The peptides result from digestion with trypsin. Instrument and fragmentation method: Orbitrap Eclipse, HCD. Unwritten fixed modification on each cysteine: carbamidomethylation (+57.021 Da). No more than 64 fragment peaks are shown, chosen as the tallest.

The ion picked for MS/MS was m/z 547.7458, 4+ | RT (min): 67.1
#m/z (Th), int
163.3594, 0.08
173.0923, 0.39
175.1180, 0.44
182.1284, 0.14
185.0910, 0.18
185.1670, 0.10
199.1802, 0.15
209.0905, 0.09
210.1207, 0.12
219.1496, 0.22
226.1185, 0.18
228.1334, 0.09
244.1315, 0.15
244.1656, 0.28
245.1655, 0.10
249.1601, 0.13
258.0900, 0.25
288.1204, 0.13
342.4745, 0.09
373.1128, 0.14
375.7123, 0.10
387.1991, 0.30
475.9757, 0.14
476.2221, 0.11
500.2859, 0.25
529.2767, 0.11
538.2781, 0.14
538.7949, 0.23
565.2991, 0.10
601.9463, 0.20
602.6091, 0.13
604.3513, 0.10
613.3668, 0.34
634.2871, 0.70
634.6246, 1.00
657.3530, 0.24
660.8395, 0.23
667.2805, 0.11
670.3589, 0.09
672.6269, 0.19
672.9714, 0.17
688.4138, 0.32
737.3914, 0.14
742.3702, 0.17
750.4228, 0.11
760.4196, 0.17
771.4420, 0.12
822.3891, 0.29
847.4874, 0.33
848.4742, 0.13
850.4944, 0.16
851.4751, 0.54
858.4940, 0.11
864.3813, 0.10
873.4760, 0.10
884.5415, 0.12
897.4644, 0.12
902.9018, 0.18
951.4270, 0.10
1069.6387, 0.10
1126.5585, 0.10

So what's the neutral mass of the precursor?
2186.954 Da; that is (m/z − 1.00728) times 4.

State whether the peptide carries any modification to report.
None.

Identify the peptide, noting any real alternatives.
TADPCCYGHTQFHLLPDR
How sure: confident, 99%
Alternatives: n/a

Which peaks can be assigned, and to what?
- y15+++ iso1, 634.6246
- y15+++, 634.2871
- y1, 175.1180
- b2, 173.0923
- y5, 613.3668
- y3, 387.1991
- y13++, 822.3891
- y4, 500.2859
- y11++, 660.8395
- y14+++, 601.9463
- y16+++, 672.6269
- y12++, 742.3702
- b3, 288.1204
- y6, 750.4228
- y6++, 375.7123